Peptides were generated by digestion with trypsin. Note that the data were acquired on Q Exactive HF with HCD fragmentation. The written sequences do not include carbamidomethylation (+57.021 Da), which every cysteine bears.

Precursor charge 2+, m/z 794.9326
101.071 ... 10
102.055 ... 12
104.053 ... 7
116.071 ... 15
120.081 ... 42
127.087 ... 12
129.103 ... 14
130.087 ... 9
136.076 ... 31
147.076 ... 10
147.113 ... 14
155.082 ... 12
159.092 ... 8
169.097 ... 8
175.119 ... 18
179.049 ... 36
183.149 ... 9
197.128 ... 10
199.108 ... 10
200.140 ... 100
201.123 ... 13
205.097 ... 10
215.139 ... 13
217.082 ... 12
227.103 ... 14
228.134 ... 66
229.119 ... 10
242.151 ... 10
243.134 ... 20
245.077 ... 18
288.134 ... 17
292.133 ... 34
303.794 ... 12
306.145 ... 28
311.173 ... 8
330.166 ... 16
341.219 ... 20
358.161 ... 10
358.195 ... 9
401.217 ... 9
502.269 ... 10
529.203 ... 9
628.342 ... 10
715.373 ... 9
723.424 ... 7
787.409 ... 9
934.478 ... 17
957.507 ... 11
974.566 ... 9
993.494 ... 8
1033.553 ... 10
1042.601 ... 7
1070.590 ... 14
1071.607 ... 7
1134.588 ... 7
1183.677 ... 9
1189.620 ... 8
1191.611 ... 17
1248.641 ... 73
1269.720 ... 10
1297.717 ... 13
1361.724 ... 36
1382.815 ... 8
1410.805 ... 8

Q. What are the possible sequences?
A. NILGGTVFREPIIC [99%]

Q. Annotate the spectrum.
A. y1 (179.049), y2 (292.133), y4 (502.269), y6 (787.409), y7 (934.478), y8 (1033.553), y9 (1134.588), y10 (1191.611), y11 (1248.641), y12 (1361.724), b2 (228.134), b3 (341.219), b12 (1297.717), b13 (1410.805), a2 (200.140), a13 (1382.815), int(EP-CO) (199.108), int(TV) (201.123), int(EP) (227.103), E immonium (102.055), F immonium (120.081)